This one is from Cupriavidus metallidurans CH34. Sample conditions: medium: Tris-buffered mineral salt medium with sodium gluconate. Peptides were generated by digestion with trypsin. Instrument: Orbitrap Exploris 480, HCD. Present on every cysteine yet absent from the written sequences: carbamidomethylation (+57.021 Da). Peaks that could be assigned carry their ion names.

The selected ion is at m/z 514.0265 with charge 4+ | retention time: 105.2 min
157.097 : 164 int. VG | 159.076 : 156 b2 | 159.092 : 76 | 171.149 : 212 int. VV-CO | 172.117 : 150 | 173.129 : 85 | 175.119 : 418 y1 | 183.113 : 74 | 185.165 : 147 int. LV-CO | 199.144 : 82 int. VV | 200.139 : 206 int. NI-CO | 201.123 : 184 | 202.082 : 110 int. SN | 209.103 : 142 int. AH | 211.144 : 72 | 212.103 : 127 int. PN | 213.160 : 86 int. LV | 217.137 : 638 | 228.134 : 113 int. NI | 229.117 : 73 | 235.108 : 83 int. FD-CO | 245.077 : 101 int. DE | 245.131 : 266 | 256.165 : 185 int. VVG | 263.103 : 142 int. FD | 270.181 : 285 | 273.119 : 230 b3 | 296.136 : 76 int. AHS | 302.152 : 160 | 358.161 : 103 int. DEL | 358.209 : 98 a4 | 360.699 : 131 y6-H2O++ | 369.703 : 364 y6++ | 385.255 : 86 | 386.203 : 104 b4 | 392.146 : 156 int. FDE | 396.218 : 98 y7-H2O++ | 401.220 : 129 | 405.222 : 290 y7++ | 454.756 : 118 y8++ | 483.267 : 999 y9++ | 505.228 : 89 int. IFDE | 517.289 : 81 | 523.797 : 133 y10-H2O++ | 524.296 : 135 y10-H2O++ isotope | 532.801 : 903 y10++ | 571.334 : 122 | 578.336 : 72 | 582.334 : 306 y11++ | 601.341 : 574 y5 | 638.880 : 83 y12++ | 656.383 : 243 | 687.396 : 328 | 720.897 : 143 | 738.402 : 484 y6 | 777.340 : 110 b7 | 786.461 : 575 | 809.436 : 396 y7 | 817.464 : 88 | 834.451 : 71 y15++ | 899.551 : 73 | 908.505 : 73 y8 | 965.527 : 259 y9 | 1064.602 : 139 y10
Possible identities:
#1 ASNIFDELVVGVAHSPNKR (prob. 99%)
Mods: none | Elemental formula: C90H145N27O28 | Backbone bonds with an ion: 12 of 18 | From protein: Phosphopantetheine adenylyltransferase (coaD, Q1LRQ5) | Residues: 24-42 | Species: Cupriavidus metallidurans